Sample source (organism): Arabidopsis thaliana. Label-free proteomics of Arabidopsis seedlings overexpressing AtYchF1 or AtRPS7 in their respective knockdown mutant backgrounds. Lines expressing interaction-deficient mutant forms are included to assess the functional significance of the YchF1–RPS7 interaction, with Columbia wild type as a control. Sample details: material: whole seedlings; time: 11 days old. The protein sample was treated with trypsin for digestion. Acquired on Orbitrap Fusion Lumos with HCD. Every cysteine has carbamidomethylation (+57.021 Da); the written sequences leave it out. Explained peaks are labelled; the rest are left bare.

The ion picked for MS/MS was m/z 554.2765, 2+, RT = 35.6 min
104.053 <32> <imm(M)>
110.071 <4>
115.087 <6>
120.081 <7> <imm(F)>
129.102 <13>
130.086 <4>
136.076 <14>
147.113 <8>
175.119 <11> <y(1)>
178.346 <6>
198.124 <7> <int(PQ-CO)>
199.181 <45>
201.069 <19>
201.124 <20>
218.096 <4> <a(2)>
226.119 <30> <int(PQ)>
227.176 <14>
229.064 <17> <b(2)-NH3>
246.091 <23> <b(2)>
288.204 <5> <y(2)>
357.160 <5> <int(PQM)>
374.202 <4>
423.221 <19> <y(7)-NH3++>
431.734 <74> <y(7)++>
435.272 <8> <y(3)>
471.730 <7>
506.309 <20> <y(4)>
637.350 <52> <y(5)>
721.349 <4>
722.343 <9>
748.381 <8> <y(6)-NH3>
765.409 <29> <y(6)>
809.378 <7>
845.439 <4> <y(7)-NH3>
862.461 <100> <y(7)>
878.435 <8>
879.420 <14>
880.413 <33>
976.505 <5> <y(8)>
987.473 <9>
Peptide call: MNPQMAFIR
Confidence in the match: confident, 99%
Mods: none
Intensity explained: 65%
Cleavages seen: 8 of 8
Protein: Sterol carrier protein 2 (SCP2, Q9FMN0)
Protein positions: 89-97
Species: Arabidopsis thaliana